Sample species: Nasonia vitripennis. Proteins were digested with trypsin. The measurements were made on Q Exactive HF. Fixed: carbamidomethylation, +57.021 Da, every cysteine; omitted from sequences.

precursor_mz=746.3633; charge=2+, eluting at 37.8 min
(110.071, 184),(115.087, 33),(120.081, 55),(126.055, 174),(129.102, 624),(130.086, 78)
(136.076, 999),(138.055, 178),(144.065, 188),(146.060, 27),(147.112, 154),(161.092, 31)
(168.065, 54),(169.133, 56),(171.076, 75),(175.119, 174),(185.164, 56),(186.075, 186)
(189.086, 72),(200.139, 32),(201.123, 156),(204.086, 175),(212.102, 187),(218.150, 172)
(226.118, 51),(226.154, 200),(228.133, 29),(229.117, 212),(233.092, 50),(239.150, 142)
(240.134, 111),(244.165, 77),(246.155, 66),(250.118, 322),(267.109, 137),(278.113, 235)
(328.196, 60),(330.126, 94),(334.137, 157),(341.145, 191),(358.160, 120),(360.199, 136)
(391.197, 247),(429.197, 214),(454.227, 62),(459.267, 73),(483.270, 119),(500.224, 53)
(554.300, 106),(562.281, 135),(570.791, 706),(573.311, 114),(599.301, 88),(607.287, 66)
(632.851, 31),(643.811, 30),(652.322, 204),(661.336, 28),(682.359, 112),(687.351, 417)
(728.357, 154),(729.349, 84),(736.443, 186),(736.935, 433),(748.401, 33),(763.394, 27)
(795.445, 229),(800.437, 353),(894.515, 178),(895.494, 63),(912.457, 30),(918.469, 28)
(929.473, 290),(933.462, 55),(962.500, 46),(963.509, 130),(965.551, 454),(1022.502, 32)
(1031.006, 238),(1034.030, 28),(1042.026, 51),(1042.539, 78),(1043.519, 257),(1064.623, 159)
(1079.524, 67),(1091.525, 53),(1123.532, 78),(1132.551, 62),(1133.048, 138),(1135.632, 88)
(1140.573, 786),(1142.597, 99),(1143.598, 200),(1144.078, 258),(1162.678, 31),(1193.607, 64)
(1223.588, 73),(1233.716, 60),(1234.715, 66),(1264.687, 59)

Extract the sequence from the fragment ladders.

The neutral mass is 1490.712 Da for the 2+ precursor at m/z 746.3633.

y series read C-terminus first; origin at water plus a proton (19.018):
y1 175.119: +156.101 = R
y2 246.155: +71.036 = A
y3 360.199: +114.044 = N
y4 459.267: +99.068 = V
y5 573.311: +114.044 = N
y6 687.351: +114.040 = N
y7 800.437: +113.086 = L/I
y8 929.473: +129.036 = E
y9 1043.519: +114.046 = N
y10 1140.573: +97.054 = P
From the final y ion to the whole peptide (MH+): 351.15 = residues not identified by this step

So far the sequence reads {351.15}PNELNNVNAR, with masses in place of the unread parts. Any L could be I.

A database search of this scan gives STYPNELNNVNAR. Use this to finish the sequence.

STY weighs 351.143, for the gap of 351.15.
Calculated mass 1490.711 Da; observed 1490.712 Da.

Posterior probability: 0.99
What each peak is: immonium Y = 136.076 | a2 = 161.092 | b2-H2O = 171.076 | y1 = 175.119 | b2 = 189.086 | y2 = 246.155 | b3-H2O = 334.137 | int(PNE) = 341.145 | y3 = 360.199 | int(PNEL) = 454.227 | y4 = 459.267 | y10-NH3^2+ = 562.281 | y10^2+ = 570.791 | y5 = 573.311 | y11-NH3^2+ = 643.811 | y11^2+ = 652.322 | y6 = 687.351 | y7 = 800.437 | y8-NH3 = 912.457 | y8 = 929.473 | y9 = 1043.519 | y10 = 1140.573
Further peaks fit a co-eluting peptide: VEEAVAVLQAHQAK/2 at m/z 746.91, with y1 = 147.112 | y2 = 218.150 | b2 = 229.117 | b3 = 358.160 | b4 = 429.197 | y4 = 483.270 | y5 = 554.300 | b6 = 599.301 | y6 = 682.359 | y7 = 795.445 | y8 = 894.515 | y9 = 965.551 | y10 = 1064.623